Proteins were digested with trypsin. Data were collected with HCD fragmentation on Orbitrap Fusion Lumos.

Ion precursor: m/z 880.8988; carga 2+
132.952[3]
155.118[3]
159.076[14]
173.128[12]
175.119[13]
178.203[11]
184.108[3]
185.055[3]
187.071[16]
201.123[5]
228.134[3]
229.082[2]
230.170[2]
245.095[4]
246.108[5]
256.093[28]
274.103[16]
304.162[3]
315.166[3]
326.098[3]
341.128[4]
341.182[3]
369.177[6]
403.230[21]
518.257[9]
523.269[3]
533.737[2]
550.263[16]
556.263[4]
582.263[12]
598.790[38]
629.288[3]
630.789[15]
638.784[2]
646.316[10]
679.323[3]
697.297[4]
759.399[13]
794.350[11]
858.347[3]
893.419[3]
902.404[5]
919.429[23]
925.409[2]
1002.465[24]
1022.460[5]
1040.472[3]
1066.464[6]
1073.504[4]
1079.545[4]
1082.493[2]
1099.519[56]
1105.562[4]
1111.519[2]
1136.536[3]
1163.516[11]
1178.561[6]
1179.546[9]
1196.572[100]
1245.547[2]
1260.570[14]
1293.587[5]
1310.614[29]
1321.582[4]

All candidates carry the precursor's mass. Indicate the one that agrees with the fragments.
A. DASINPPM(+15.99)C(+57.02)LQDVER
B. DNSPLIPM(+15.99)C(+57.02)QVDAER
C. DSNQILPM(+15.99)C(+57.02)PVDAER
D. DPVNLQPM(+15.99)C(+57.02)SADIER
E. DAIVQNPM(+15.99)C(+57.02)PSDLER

A, namely DASINPPM(+15.99)C(+57.02)LQDVER.

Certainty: 99%
Matched peaks: 1196.572 (y10-64); 1099.519 (y9-64); 598.790 (y10-64^2); 1310.614 (y11-64); 256.093 (b3-18); 1002.465 (y8-64); 919.429 (y7); 403.230 (y3); 274.103 (b3); 550.263 (y9-64^2); 187.071 (b2); 630.789 (y10^2); 159.076 (a2); 1260.570 (y10); 759.399 (y6); 175.119 (y1); 582.263 (y9^2); 1163.516 (y9); 646.316 (y5); 1179.546 (b11-64); 518.257 (y4); 369.177 (b4-18); 1066.464 (y8); 902.404 (y7-17); 246.108 (a3); 629.288 (y5-17); 304.162 (y2); 315.166 (SIN internal); 533.737 (y8^2)